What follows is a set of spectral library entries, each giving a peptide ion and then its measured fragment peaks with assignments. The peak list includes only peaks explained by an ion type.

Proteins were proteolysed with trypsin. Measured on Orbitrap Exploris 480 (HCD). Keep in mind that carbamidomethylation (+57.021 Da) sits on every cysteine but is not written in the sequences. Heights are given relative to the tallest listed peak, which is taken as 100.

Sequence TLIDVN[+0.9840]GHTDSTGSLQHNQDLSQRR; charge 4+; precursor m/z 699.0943
BEGIN PEAKS
101.071: I = 5 imm Q
110.071: I = 12 imm H
175.118: I = 7 y1
187.144: I = 100 a2
215.139: I = 44 b2
229.118: I = 5 internal ID
330.199: I = 4 y5++
443.249: I = 2 b4
577.302: I = 3 y9++
751.350: I = 8 y20+++
779.035: I = 3 b22+++
784.380: I = 7 y21+++
820.424: I = 2 y14++
822.710: I = 10 y22+++
860.415: I = 18 y23+++
863.926: I = 5 y15++
921.445: I = 6 y16++
971.973: I = 10 y17++
1126.532: I = 7 y20++
END PEAKS
Reliability: 0.90

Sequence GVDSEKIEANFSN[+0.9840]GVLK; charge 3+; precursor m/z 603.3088
BEGIN PEAKS
102.055: I = 3 imm E
120.081: I = 21 imm F
129.102: I = 100 a2
130.087: I = 3 y1-NH3
147.113: I = 7 y1
157.097: I = 25 b2
173.092: I = 2 internal EA-CO
186.087: I = 2 internal AN
201.087: I = 3 internal EA
203.066: I = 1 internal DS
260.196: I = 6 y2
272.124: I = 5 b3
359.157: I = 2 b4
416.286: I = 7 y4
458.262: I = 2 internal SEKI
460.203: I = 3 internal DSEK
531.314: I = 9 y5
618.346: I = 21 y6
660.863: I = 2 y12++
729.380: I = 3 b7
765.415: I = 10 y7
768.899: I = 4 y14++
817.406: I = 4 y15-H2O++
817.902: I = 7 y15-NH3++
826.413: I = 16 y15++
858.422: I = 4 b8
862.438: I = 2 y8-NH3
879.457: I = 6 y8
929.456: I = 4 b9
950.495: I = 6 y9
1026.473: I = 2 b10-NH3
1043.499: I = 5 b10
1061.520: I = 2 y10-H2O
1079.538: I = 9 y10
1175.587: I = 2 y11-NH3
1192.622: I = 6 y11
END PEAKS
Reliability: 0.99